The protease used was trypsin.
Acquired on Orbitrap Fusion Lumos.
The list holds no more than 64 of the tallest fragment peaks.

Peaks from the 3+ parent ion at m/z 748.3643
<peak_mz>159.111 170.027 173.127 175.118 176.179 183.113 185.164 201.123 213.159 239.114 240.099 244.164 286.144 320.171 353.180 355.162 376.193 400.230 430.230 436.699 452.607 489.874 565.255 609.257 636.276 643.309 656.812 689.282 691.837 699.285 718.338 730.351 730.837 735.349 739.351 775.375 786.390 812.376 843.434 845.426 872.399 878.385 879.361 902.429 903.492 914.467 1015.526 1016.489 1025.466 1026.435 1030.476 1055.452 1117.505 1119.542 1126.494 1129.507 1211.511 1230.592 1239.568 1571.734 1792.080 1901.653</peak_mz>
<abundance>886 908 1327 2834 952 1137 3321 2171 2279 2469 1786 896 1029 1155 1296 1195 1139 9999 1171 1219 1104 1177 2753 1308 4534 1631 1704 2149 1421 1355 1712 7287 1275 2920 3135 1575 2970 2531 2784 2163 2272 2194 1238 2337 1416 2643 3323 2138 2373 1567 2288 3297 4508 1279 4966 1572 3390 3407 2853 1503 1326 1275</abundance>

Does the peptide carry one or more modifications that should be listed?
No reportable modification.

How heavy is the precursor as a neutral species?
Neutral mass: 2242.071 Da; formula: (m/z − 1.00728) × 3.

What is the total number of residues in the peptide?
It contains 20 residues.

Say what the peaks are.
175.118 y1; 400.230 y3; 643.309 y5; 730.351 y6; 843.434 y7; 914.467 y8; 1015.526 y9; 201.123 b2; 735.349 b6; 872.399 b7; 436.699 b7 2+; 1129.507 b10; 565.255 b10 2+; 183.113 b2-H2O; 691.837 b13-H2O 2+; 173.127 a2

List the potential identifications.
* LSSFYHHEAGVTALSQDPQR (confident)
Likely also present: QQIANELNYSC(cam)R [z=2] - 699.285 y5; 812.376 y6; 1055.452 y8; 1126.494 y9